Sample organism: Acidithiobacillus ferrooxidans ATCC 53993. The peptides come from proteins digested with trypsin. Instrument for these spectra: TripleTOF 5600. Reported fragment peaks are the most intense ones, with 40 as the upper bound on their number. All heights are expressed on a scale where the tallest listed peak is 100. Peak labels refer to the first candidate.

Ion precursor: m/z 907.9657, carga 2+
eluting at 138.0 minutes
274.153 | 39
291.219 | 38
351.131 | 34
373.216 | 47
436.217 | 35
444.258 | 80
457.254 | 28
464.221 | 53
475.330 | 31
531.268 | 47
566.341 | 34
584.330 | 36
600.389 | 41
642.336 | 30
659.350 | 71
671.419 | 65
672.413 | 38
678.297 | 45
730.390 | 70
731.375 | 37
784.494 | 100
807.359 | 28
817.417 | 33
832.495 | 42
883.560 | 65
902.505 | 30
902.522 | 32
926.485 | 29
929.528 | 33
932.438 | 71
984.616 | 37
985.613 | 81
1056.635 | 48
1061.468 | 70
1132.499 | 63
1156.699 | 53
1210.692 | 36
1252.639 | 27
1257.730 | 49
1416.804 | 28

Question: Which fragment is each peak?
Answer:
291.219	y1 +K(+144.10)
475.330	y3 +AL
1252.639	y10
351.131	b2 +(+144.10)-GC(+45.99)
464.221	b3 +I
678.297	b5 +VD
807.359	b6 +E
436.217	a3

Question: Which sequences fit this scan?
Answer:
  (+144.10)-GC(+45.99)IVDEAALYDALK(+144.10): 0.99

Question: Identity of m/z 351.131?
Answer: The annotation at m/z 351.131 is b2, which stands for the first 2 residues (GC), charge 1+.

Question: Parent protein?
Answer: D-3-phosphoglycerate dehydrogenase (DN052_02495, A0A2W1K4Z2), residues 232 to 245.